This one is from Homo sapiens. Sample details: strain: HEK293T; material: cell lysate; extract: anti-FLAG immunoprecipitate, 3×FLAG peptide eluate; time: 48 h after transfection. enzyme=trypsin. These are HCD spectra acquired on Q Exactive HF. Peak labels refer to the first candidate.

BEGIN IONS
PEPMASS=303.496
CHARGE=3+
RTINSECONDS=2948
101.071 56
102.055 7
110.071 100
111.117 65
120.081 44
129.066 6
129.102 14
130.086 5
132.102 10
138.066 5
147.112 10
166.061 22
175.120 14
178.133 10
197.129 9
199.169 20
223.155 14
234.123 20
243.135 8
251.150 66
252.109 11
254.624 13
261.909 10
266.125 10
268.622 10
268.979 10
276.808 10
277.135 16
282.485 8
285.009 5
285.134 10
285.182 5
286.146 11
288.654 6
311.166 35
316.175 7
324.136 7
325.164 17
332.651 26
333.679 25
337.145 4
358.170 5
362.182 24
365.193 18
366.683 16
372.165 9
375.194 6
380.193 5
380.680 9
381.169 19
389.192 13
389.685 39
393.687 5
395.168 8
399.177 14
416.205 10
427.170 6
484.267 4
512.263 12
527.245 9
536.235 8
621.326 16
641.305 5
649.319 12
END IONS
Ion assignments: 132.102 is y1; 251.150 is b2; 365.193 is b3; 512.263 is b4; 649.319 is b5; 325.164 is b5²⁺; 389.192 is b6²⁺; 243.135 is y2-NH3; 380.193 is y3-NH3; 641.305 is y5-NH3; 389.685 is y6-NH3²⁺; 380.680 is b6-NH3²⁺; 223.155 is a2; 484.267 is a4; 621.326 is a5; 399.177 is internal HNF; 536.235 is internal HNFH; 101.071 is imm(Q); 110.071 is imm(H); 120.081 is imm(F)
Rank 1: LHNFHQL
Posterior probability: 0.95
Also possible: n/a
Modified residues: none
Elemental formula: C42H61N13O10
Calculated monoisotopic mass: 907.4664 Da
Protein match: Protein arginine N-methyltransferase 5 (PRMT5, O14744)
Location: 506-512
Neutral mass: 907.466 Da
Specificity: one end was not made by the enzyme